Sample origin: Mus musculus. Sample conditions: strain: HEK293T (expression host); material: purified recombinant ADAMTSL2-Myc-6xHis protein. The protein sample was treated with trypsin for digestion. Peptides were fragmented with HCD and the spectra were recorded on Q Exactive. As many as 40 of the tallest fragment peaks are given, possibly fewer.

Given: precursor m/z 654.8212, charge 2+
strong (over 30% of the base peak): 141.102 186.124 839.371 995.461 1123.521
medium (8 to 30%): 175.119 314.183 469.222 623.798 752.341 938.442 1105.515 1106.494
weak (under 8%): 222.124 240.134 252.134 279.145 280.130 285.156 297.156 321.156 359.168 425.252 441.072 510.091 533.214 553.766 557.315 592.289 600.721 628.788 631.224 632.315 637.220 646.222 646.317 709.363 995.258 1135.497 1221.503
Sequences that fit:
1) K(cam)QGVSPADMYR (medium)
2) (cam)-KQGVSPADMYR (very low)
From protein: ADAMTS-like protein 2 (Adamtsl2, Q7TSK7)
Position in protein: 563-573
Organism: Mus musculus
Marked peaks (first sequence):
995.461	y9
839.371	y7
1123.521	y10
469.222	y3
1106.494	y10-NH3
752.341	y6
314.183	b2
175.119	y1
938.442	y8
1105.515	y10-H2O
285.156	internal QGV
646.317	prec-NH3++
297.156	b2-NH3
321.156	y2-NH3